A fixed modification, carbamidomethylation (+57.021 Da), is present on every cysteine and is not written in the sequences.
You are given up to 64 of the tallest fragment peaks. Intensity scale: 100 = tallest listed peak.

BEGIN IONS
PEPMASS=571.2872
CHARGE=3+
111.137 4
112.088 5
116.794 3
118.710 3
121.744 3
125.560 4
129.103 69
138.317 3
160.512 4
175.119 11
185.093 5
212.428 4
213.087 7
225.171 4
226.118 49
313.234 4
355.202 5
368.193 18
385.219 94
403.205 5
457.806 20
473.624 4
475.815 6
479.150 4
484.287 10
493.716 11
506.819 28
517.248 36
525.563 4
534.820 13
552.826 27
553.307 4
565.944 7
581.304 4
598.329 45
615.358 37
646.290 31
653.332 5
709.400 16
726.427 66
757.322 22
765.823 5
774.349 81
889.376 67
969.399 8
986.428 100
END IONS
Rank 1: RLDVNKPDQENNNR (confident, 99%)
PTMs: none; Chemical formula: C68H114N26O26; Monoisotopic mass: 1710.8398 Da; Intensity explained: 67%; Bonds covered: 10 of 13; Protein's organism: Exaiptasia diaphana
Fragment annotation: 112.09 = immonium R-NH3; 175.12 = y1; 185.09 = internal PD-CO; 213.09 = internal PD; 355.20 = b6-NH3^2+; 368.19 = b3-NH3; 385.22 = b3; 403.21 = y3; 484.29 = b4; 493.72 = y8^2+; 517.25 = y4; 581.30 = b5-NH3; 598.33 = b5; 646.29 = y5; 709.40 = b6-NH3; 726.43 = b6; 757.32 = y6-NH3; 774.35 = y6; 889.38 = y7; 969.40 = y8-NH3; 986.43 = y8

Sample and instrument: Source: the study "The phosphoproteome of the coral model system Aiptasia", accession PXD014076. Species of origin: Exaiptasia diaphana. Peptides were produced with trypsin as the protease. Multiply charged fragments may be listed at their singly charged m/z, since the data were charge-deconvoluted.